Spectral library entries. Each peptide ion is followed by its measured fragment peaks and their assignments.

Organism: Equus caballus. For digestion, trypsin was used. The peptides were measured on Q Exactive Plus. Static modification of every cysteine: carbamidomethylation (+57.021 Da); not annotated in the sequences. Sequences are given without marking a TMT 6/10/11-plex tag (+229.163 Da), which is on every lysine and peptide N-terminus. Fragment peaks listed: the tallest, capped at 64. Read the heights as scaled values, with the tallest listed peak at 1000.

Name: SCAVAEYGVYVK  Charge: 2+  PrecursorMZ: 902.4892
101.0714 / 52,
102.0553 / 47 Imm-E,
110.0718 / 89,
112.1125 / 53,
115.0868 / 54,
120.0812 / 68,
133.0435 / 51 Imm-C(cam),
136.0757 / 145 Imm-Y,
138.0548 / 424,
144.0659 / 105,
168.0650 / 147,
173.1498 / 57,
175.1193 / 85,
176.1591 / 52,
186.0746 / 113,
186.1528 / 51,
188.1598 / 88,
199.1081 / 57,
204.0862 / 322,
227.1034 / 48,
230.1699 / 1000 intact tag,
248.1806 / 116,
273.2134 / 44,
289.2076 / 66 a(1),
301.2081 / 70,
315.2592 / 47,
317.2032 / 108 b(1),
329.2387 / 47,
343.2539 / 136,
345.1997 / 56,
376.2751 / 296 y(1),
449.2365 / 56 a(2),
458.2868 / 76,
475.2767 / 42,
475.3482 / 81 y(2),
477.2337 / 57 b(2),
500.3010 / 47,
503.2668 / 47,
520.2772 / 86 a(3),
548.2698 / 140 b(3),
556.2187 / 64,
569.8453 / 58,
613.3839 / 50,
619.3425 / 55 a(4),
638.4114 / 116 y(3),
642.4066 / 64,
647.3376 / 170 b(4),
660.3184 / 81,
661.3298 / 42,
718.3727 / 114 b(5),
794.4957 / 107 y(5),
847.4127 / 150 b(6),
893.4908 / 44 parent-18(2+),
893.9804 / 55 parent-17(2+),
957.5590 / 55 y(6),
1010.4734 / 48 b(7),
1056.5740 / 52,
1067.4993 / 105 b(8),
1086.5793 / 46,
1157.6318 / 83 y(8),
1166.5717 / 79 b(9),
1428.6842 / 43 b(11),
1646.8315 / 126,
1647.8416 / 147
Conf.: confident, 99%

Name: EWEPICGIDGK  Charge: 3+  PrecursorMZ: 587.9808
102.0551 / 100 Imm-E,
110.0714 / 167,
120.0808 / 312,
133.0429 / 261 Imm-C(cam),
136.0755 / 146,
143.1175 / 129,
159.0915 / 103 Imm-W,
173.1496 / 77,
175.1183 / 74,
176.1593 / 118,
183.1488 / 145,
188.1593 / 74,
199.1075 / 67,
218.0590 / 151,
227.1022 / 158,
230.1698 / 1000 intact tag,
244.1306 / 73,
248.1802 / 439,
289.2070 / 64,
315.2581 / 76,
317.2012 / 228,
331.1437 / 64 internal ICG,
331.2178 / 109 a(1),
343.2539 / 189,
359.2120 / 354 b(1),
376.2755 / 407 y(1),
384.7608 / 88,
398.7569 / 123,
402.2919 / 70,
427.2700 / 85,
430.2859 / 220,
433.2968 / 469 y(2),
446.2633 / 72,
449.2824 / 89,
473.3282 / 224,
474.2582 / 189,
475.3435 / 89,
487.3046 / 113,
503.3405 / 77,
505.8212 / 84,
530.3176 / 61 y(3)-18,
531.3330 / 440,
544.3278 / 121,
545.2884 / 212 b(2),
548.3236 / 599 y(3),
559.3420 / 95,
560.3618 / 111,
570.3498 / 139,
571.2900 / 341,
622.4131 / 98,
646.3372 / 119 a(3),
670.3595 / 142,
674.3328 / 990 b(3),
689.3281 / 84,
718.4287 / 194 y(5),
757.3860 / 82,
771.3849 / 161 b(4),
788.9650 / 83,
802.4109 / 66,
856.4753 / 92 a(5),
878.4586 / 111 y(6),
884.4672 / 166 b(5),
885.4832 / 69,
1101.5291 / 78 b(7)
Conf.: confident, 99%

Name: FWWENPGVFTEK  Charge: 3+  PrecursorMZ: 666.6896
101.0602 / 51,
102.0553 / 130 Imm-E,
103.0393 / 405,
110.0716 / 93,
113.0600 / 116,
120.0808 / 498 Imm-F,
133.0433 / 37,
133.0756 / 52,
133.0858 / 1000,
136.0755 / 307,
145.0857 / 48,
147.0651 / 56,
151.0966 / 83,
155.0813 / 229,
159.0917 / 74 Imm-W,
170.0593 / 52,
171.0657 / 95,
175.0967 / 65,
177.1120 / 186,
183.1499 / 56,
191.0917 / 38,
195.1225 / 79,
212.1040 / 67,
225.0745 / 54,
226.1539 / 80,
227.0905 / 37,
230.1702 / 415 intact tag,
239.1486 / 95,
248.1813 / 136,
249.1222 / 40,
252.0977 / 44,
254.1480 / 72 internal PGV,
283.1751 / 62,
343.2531 / 57,
359.0284 / 70,
361.2039 / 74,
361.7002 / 55,
375.7061 / 52,
376.2757 / 313 y(1),
377.2376 / 129 b(1),
505.3203 / 226 y(2),
539.3372 / 59,
563.3178 / 206 b(2),
565.2672 / 82,
600.8029 / 45,
606.3643 / 300 y(3),
686.2201 / 40,
721.4022 / 50 a(3),
735.4210 / 64 y(4)-18,
749.3881 / 151 b(3),
751.7809 / 48,
753.4316 / 285 y(4),
804.4099 / 43,
850.4447 / 51 a(4),
852.4831 / 51,
878.4376 / 207 b(4),
909.5081 / 56 y(6),
948.4568 / 40,
964.4960 / 62,
992.4738 / 214 b(5),
1114.5245 / 40,
1146.5454 / 65 b(7),
1507.6479 / 45,
2057.0415 / 46
Conf.: confident, 99%

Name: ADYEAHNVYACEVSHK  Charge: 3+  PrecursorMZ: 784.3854
101.0714 / 93,
110.0714 / 663 Imm-H,
115.0864 / 46,
116.0715 / 53,
120.0810 / 47,
133.0430 / 62 Imm-C(cam),
136.0756 / 159 Imm-Y,
138.0549 / 419,
144.0655 / 98,
147.0760 / 67,
155.0817 / 66,
168.0658 / 115,
173.1495 / 82,
175.1192 / 125,
186.0763 / 99,
186.1519 / 49,
188.1597 / 77,
195.1125 / 95,
204.0866 / 230,
213.1232 / 69,
226.1193 / 82,
230.1699 / 1000 intact tag,
244.1293 / 68,
247.1968 / 45,
248.1815 / 152,
273.2126 / 61 a(1),
301.2076 / 64 b(1),
315.2571 / 59,
317.2036 / 48,
343.2543 / 72,
363.2055 / 46,
376.2756 / 313 y(1),
416.2314 / 60 b(2),
444.7250 / 70,
458.7242 / 175 b(6)(2+),
513.3364 / 129 y(2),
515.7430 / 412 b(7)(2+),
551.2816 / 117,
565.2773 / 213 b(8)(2+),
595.8635 / 50,
600.3685 / 164 y(3),
602.3611 / 49,
644.3180 / 105,
682.3371 / 59 b(10)(2+),
688.3443 / 56,
699.4334 / 78 y(4),
702.7403 / 55,
708.3427 / 115 b(4),
755.4274 / 67,
777.3940 / 55,
778.3923 / 59 parent-18(3+),
778.7073 / 52 parent-17(3+),
779.3755 / 275 b(5),
802.4157 / 47,
881.9360 / 49,
988.4967 / 77 y(6),
989.4813 / 75,
1059.5422 / 80 y(7),
1060.5304 / 52,
1097.5475 / 99,
1099.0443 / 90,
1222.5966 / 104 y(8),
1409.7179 / 75,
1411.6876 / 54
Conf.: confident, 99%

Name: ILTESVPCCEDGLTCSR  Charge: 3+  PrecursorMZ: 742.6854
101.0716 / 58,
102.0553 / 89 Imm-E,
110.0714 / 165,
115.0867 / 163,
120.0807 / 115,
133.0431 / 132 Imm-C(cam),
136.0758 / 113,
173.1502 / 62,
175.1187 / 93 y(1),
175.1560 / 69,
183.1496 / 60,
217.1336 / 137,
230.0953 / 168,
230.1699 / 1000 intact tag,
245.1288 / 86,
248.1813 / 72,
253.0934 / 62,
258.0900 / 184,
306.7040 / 95,
315.2587 / 269 a(1),
317.2010 / 68,
343.2538 / 522 b(1),
376.2751 / 523,
419.7360 / 57,
428.7417 / 61,
445.2623 / 101,
456.3370 / 184 b(2),
475.3442 / 224,
502.2728 / 71,
523.2283 / 87 y(4),
541.7968 / 61,
544.2902 / 69,
550.7999 / 498,
557.3841 / 120 b(3),
576.3914 / 95,
580.3698 / 77,
608.3251 / 114,
612.4045 / 116,
629.3413 / 72,
630.3682 / 58,
643.3635 / 98,
677.7616 / 103 y(11)(2+),
686.4270 / 224 b(4),
693.3311 / 293 y(6),
721.4088 / 117,
727.4379 / 68,
755.4481 / 255 b(5)-18,
773.4589 / 379 b(5),
808.3568 / 127 y(7),
849.4662 / 117,
854.5202 / 108 b(6)-18,
856.4622 / 66,
872.5317 / 106 b(6),
903.5027 / 62,
937.4022 / 85 y(8),
977.5276 / 140,
1020.5656 / 167,
1046.5422 / 89,
1097.4344 / 165 y(9),
1120.4259 / 70,
1140.6000 / 70,
1257.4570 / 101 y(10),
1325.7410 / 91,
1354.5155 / 171 y(11)
Conf.: confident, 99%

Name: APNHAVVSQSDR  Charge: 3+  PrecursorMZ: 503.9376
101.0715 / 44 Imm-Q,
110.0715 / 1000 Imm-H,
112.0873 / 43 Imm-R-17,
115.0870 / 34,
116.0709 / 44,
136.0754 / 60,
138.0549 / 77,
143.1175 / 21,
144.0653 / 25,
149.0446 / 42,
158.0920 / 42 y(1)-17,
167.0553 / 72,
167.0811 / 22,
175.1188 / 228 y(1),
204.0862 / 75,
209.1039 / 23 internal HA,
212.1024 / 41 internal PN,
216.0975 / 45 internal SQ,
230.1700 / 270 intact tag,
248.1801 / 73,
255.6475 / 24,
273.2115 / 34 a(1),
287.1907 / 21,
299.0610 / 125,
301.2071 / 121 b(1),
302.1818 / 22,
302.6731 / 93,
303.1814 / 20,
311.1868 / 171,
316.6712 / 131 b(4)-17(2+),
324.6837 / 27,
325.1842 / 384 b(4)(2+),
344.2125 / 66,
344.9772 / 48,
346.7066 / 38,
352.1885 / 41 b(5)-17(2+),
360.1504 / 27 y(3)-17,
360.7027 / 172 b(5)(2+),
369.2240 / 26,
410.2366 / 31 b(6)(2+),
413.2336 / 45,
415.0381 / 20,
415.2852 / 33,
430.2596 / 67,
431.2703 / 20,
458.2552 / 197,
466.2773 / 84,
471.7644 / 57,
484.3072 / 83 a(3),
511.3001 / 22,
512.3035 / 540 b(3),
512.7686 / 23,
570.2927 / 23,
592.2675 / 98 y(5),
596.9717 / 28,
602.6453 / 69,
602.9782 / 91,
649.3600 / 21 b(4),
676.8892 / 20,
677.3828 / 23,
677.8881 / 25,
691.3352 / 179 y(6),
790.4034 / 182 y(7),
861.4366 / 85 y(8)
Conf.: confident, 99%